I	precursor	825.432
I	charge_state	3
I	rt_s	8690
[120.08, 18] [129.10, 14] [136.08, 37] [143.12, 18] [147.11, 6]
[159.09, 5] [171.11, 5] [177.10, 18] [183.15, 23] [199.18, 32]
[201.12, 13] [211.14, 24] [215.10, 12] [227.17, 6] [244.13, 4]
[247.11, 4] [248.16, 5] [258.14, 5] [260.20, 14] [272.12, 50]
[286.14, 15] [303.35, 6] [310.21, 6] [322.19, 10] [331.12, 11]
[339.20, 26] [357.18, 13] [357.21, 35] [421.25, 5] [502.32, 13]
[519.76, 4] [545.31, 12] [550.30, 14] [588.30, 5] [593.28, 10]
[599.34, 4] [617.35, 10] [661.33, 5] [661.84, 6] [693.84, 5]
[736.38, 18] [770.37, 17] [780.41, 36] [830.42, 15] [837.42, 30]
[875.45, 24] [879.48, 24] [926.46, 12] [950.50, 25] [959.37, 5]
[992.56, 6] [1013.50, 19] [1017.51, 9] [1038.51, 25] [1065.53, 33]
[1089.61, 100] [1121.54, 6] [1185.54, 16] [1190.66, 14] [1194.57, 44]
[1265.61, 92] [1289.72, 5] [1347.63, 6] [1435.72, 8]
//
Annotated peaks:
| m/z | ion |
|---|---|
| 120.08 | imm. F |
| 129.10 | y1-H2O |
| 136.08 | imm. Y |
| 147.11 | y1 |
| 199.18 | a2 |
| 227.17 | b2 |
| 260.20 | y2 |
| 310.21 | internal-PLV |
| 357.21 | internal-LDK |
| 502.32 | y4 |
| 519.76 | b8(2+) |
| 545.31 | y9(2+) |
| 588.30 | internal-PLVYD |
| 593.28 | b9(2+) |
| 599.34 | b5 |
| 617.35 | y5 |
| 780.41 | y6 |
| 875.45 | b7 |
| 879.48 | y7 |
| 992.56 | y8 |
| 1038.51 | b8 |
| 1089.61 | y9 |
| 1121.54 | b9-CH4SO |
| 1185.54 | b9 |
| 1190.66 | y10 |
| 1289.72 | y11 |
ID: LLDKEFEYM[Oxidation]VTPLVYDLELK, 99%
Mods: oxidation on M9; Chemical formula: C116H180N22O35S; Share of listed intensity explained: 43%; Bond coverage: 14 of 19; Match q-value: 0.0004; Measured neutral mass: 2473.274 Da
Probably co-isolated: GFSTLNHFITNDLSGVYMDITK [z=3] - y2 248.16, y6 770.37, y8 926.46, y9 1013.50, b9 1017.51, b12 1347.63

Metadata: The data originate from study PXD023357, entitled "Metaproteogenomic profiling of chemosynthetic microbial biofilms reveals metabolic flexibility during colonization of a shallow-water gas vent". The sample: organism: microbial mat metagenome (Epsilon- and Gammaproteobacteria); material: filamentous microbial biofilm; setting: shallow-water marine gas vent, about 3 m depth; extract: total protein, Laemmli buffer and urea, in-gel trypsin digest; method: label-free nanoLC-MS/MS, C18, Q Exactive HF, data-dependent acquisition. Protease for the digest: trypsin.